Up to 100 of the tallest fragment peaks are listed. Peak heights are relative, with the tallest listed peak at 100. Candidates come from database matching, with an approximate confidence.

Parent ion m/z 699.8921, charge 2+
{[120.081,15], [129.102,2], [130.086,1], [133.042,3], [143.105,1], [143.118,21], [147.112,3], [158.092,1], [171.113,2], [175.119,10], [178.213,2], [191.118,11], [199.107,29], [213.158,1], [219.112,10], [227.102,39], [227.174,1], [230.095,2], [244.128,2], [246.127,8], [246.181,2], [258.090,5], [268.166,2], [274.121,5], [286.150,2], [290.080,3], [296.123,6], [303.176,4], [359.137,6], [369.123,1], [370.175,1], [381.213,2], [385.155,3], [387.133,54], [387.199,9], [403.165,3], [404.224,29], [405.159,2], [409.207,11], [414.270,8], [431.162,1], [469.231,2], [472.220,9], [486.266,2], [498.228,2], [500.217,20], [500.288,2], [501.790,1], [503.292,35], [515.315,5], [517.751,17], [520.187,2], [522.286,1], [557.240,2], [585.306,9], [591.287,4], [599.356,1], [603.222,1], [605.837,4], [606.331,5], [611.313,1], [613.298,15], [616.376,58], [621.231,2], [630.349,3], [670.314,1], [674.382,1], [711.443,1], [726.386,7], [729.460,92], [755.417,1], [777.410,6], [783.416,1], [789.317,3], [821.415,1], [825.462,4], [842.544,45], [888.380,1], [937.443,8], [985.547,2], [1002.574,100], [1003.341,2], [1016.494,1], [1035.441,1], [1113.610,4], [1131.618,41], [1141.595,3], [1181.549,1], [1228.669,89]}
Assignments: 133.042 = Imm-C(cam); 143.118 = a2; 158.092 = y1-NH3; 171.113 = b2; 175.119 = y1; 199.107 = PE-CO internal; 213.158 = LV internal; 227.102 = PE internal; 227.174 = IL internal; 246.127 = C(cam)I-CO internal; 268.166 = b3; 274.121 = C(cam)I internal; 286.150 = y2-NH3; 290.080 = EC(cam) internal; 303.176 = y2; 369.123 = PEC(cam)-H2O internal; 385.155 = EC(cam)I-H2O internal; 387.133 = PEC(cam) internal; 387.199 = y3-NH3; 403.165 = EC(cam)I internal; 404.224 = y3; 486.266 = y4-NH3; 500.217 = IPEC(cam) internal; 500.288 = C(cam)ILL internal; 501.790 = y8++; 503.292 = y4; 557.240 = b5; 599.356 = y5-NH3; 605.837 = y10-H2O++; 606.331 = y10-NH3++; 613.298 = PEC(cam)IL internal; 616.376 = y5; 711.443 = y6-H2O; 726.386 = PEC(cam)ILL internal; 729.460 = y6; 842.544 = y7; 985.547 = y8-NH3; 1002.574 = y8; 1113.610 = y9-H2O; 1131.618 = y9; 1228.669 = y10
Interpretation: GIPEC(cam)ILLVTQR (near certain, 99%)
Monoisotopic mass: 1397.7701 Da | Share of listed intensity explained: 80% | Bond coverage: 10 of 11 | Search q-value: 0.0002 | Residues whose order the peaks leave open: G1-I2

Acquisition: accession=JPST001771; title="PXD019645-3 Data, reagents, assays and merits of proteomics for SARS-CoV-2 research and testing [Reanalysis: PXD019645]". Recorded for this sample: material: cells. Enzyme: trypsin. Source instrument: Orbitrap Fusion Lumos.